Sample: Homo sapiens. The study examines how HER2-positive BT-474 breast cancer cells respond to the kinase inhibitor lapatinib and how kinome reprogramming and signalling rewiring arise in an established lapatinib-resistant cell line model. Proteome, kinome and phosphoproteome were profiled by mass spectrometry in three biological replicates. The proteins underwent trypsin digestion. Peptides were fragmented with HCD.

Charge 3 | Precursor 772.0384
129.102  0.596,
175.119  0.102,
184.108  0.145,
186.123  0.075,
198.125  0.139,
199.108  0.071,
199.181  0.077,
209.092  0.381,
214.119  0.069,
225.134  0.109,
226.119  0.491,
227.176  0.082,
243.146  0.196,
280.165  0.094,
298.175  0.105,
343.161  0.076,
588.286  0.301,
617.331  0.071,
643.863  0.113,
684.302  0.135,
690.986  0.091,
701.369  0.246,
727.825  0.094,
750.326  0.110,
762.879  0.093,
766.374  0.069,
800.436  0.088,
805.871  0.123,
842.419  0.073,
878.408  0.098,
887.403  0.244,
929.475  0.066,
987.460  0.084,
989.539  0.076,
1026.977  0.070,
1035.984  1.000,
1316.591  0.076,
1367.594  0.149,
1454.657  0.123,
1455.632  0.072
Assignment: NKPTVYGVSPNYDKWEMER isolated at M+1
Match confidence: 0.90
Elemental formula: C103H153N27O32S
Calculated monoisotopic mass: 2312.0896 Da
Matched intensity: 53%
Cleavages seen: 8 of 18
Species: Homo sapiens
Observed mass: 2313.093 Da (M+1 peak)
Order not fixed by the main ion series: N1-K2, T4-V5, G7-V8, P10-K14, W15-E18
Peak identities: y1 = 175.119, internal-PT = 199.108, b2-H2O = 225.134, b2-NH3 = 226.119, b2 = 243.146, internal-PTV-H2O = 280.165, internal-PTV = 298.175, internal-PTVYGV = 617.331, y10^2+ = 684.302, y11^2+ = 727.825, y5 = 750.326, y13^2+ = 805.871, y14^2+ = 887.403, b9-NH3 = 929.475, y16^2+ = 987.460, y17-H2O^2+ = 1026.977, y17^2+ = 1035.984, y10 = 1367.594, y11 = 1454.657